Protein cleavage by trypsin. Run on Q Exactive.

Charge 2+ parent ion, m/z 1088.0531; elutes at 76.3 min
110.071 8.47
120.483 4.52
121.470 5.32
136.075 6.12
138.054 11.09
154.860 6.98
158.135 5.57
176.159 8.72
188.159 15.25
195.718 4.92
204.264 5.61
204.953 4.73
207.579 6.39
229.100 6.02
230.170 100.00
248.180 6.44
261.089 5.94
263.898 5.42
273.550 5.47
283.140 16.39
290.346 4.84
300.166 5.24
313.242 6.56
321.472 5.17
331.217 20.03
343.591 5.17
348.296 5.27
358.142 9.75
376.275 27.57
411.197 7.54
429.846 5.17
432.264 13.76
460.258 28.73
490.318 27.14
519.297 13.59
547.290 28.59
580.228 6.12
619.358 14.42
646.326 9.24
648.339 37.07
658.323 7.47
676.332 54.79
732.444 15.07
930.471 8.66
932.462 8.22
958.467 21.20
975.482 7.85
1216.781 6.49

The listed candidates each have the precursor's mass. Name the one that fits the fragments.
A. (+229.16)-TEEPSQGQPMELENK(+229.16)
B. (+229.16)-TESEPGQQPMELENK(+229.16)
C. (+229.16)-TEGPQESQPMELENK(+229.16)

Chosen: B ((+229.16)-TESEPGQQPMELENK(+229.16)).

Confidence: very high
Annotated peaks: internal PM 229.100, intact tag 230.170, internal ME 261.089, internal PGQ 283.140, b1+ 331.217, internal PME 358.142, y1+ 376.275, internal PGQQ 411.197, a2+ 432.264, b2+ 460.258, y2+ 490.318, a3+ 519.297, b3+ 547.290, y3+ 619.358, a4+ 648.339, b4-H2O+ 658.323, b4+ 676.332, y4+ 732.444, a7+ 930.471, b7+ 958.467